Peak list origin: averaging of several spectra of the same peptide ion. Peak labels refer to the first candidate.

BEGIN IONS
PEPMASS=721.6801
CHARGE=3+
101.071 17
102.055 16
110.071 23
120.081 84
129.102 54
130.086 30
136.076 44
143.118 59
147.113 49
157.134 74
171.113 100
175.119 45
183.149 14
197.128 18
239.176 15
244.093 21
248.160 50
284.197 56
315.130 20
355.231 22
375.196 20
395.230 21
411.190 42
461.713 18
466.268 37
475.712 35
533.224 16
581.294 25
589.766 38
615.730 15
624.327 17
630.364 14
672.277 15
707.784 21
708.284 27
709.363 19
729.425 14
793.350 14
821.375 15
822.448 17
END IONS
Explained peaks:
* 147.11 = y1
* 248.16 = y2
* 395.23 = y3
* 466.27 = y4
* 581.29 = y5
* 709.36 = y6
* 822.45 = y7
* 171.11 = b2
* 284.20 = b3
* 355.23 = b4
* 821.38 = b8
* 129.10 = y1-H2O
* 130.09 = y1-NH3
* 143.12 = a2
* 244.09 = internal QD
* 315.13 = internal QDA
* 101.07 = imm. Q
* 102.06 = imm. E
* 120.08 = imm. F
* 136.08 = imm. Y
Candidates, best first: {"LGLALAEDEIDYLQDAFTK and a potassium ion in place of a proton (+37.956 Da), position not fixed by the fragments": "99%"}
Taxon: Escherichia coli

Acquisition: The sample was sourced from Escherichia coli. The peptide ions were fragmented by HCD.